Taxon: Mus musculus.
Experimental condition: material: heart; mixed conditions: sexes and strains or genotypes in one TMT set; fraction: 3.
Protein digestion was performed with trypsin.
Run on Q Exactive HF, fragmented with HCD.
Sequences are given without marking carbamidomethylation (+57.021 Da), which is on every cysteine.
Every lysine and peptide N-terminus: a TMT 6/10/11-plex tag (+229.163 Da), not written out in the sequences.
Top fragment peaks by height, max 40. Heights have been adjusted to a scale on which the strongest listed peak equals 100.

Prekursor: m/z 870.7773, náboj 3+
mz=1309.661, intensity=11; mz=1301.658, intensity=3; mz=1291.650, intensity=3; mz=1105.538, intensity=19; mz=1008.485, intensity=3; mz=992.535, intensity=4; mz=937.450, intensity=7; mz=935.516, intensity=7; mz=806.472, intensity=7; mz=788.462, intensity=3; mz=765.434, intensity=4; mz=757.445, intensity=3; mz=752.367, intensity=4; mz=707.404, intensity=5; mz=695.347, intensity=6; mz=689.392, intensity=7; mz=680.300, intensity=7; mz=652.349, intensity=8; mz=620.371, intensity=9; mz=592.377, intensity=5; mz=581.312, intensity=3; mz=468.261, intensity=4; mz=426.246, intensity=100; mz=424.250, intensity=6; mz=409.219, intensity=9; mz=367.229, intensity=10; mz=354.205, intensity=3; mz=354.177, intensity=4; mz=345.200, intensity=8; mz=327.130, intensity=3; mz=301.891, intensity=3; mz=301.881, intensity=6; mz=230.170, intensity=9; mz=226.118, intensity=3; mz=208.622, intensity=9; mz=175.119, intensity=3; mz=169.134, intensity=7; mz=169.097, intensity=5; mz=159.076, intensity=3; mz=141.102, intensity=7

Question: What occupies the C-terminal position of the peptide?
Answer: It is arginine (R).

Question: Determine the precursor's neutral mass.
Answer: 2609.310 Da, obtained as 3 × (m/z − 1.00728).

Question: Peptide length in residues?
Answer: The peptide is 25 residues long.

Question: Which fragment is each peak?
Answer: 175.12 is y1, 426.25 is y4, 695.35 is y7, 752.37 is y8, 937.45 is y10, 1008.49 is y11, 1105.54 is y12, 1301.66 is y14, 367.23 is b1, 424.25 is b2, 620.37 is b4, 707.40 is b5, 354.21 is b5^2+, 806.47 is b6, 935.52 is b7, 468.26 is b7^2+, 992.54 is b8, 1309.66 is b11, 409.22 is y4-17, 689.39 is b5-18, 345.20 is b5-18^2+, 788.46 is b6-18, 1291.65 is b11-18, 592.38 is a4, 141.10 is internal PA-28, 159.08 is internal GT, 169.10 is internal PA, 226.12 is internal PAG, 327.13 is internal GPGD, 354.18 is internal PAGQ, 230.17 is tag ion

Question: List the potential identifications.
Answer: HGPVSVEGTTDPVPAGQGPGDPGPR [confident]

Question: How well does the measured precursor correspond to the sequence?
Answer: Calculated m/z 870.7752 implies an error of +2.4 ppm.

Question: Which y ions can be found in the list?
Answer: y1, y4, y7, y8, y10, y11, y12 and y14.

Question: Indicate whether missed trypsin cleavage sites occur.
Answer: No, none.